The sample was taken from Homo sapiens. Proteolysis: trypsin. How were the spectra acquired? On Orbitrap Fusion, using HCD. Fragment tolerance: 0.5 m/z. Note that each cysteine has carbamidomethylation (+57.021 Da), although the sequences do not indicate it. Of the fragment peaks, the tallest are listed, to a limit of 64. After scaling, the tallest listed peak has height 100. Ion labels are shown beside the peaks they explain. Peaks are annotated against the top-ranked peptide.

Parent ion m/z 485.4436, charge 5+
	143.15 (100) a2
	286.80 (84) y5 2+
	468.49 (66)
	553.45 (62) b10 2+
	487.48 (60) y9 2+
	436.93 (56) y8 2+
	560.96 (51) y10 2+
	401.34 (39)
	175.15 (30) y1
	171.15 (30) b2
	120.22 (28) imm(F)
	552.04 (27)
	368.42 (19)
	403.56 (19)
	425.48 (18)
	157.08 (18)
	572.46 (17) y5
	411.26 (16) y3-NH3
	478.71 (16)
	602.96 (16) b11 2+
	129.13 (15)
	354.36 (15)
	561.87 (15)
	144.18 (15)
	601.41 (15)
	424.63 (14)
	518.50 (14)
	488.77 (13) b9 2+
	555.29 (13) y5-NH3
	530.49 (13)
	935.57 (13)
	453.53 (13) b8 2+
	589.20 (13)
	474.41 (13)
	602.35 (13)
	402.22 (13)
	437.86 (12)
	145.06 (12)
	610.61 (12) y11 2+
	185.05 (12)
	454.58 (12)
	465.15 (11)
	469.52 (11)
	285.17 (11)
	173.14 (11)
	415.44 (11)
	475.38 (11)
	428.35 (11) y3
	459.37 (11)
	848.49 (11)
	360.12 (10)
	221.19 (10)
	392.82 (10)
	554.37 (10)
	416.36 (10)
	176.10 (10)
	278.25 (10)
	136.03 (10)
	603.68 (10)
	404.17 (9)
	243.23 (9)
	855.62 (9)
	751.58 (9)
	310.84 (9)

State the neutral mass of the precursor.
2422.182 Da, which is the difference m/z − 1.00728 multiplied by 5.

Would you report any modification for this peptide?
No, there is none to report.

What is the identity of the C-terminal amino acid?
Arginine (R)

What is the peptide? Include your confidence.
GISPFHEHAEVVFTANDSGPRR (prob. 99%)

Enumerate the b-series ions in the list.
b2, b8, b9, b10 and b11.